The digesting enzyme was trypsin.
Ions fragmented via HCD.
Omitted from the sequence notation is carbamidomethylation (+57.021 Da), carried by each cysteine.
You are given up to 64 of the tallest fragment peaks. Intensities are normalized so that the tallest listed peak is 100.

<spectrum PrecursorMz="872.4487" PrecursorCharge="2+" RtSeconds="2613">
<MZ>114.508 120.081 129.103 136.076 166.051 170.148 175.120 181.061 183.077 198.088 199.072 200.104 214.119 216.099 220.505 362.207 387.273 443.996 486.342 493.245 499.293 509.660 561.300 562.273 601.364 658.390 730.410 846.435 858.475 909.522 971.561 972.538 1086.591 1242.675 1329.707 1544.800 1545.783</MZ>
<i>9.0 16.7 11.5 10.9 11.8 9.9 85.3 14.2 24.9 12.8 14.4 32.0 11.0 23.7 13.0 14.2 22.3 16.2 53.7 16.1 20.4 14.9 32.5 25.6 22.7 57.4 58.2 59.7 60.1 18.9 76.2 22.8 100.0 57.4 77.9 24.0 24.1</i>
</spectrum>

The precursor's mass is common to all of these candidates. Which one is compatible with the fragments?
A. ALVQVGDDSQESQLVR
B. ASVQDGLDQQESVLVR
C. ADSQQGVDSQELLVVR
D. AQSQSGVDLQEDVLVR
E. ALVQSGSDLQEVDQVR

D - AQSQSGVDLQEDVLVR.

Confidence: very high
Explained peaks: 1086.591 y9, 175.120 y1, 1329.707 y12, 971.561 y8, 858.475 y7, 730.410 y6, 1242.675 y11, 486.342 y4, 200.104 b2, 183.077 b2-NH3, 1544.800 y14, 216.099 internal QS, 601.364 y5, 387.273 y3, 198.088 internal QS-H2O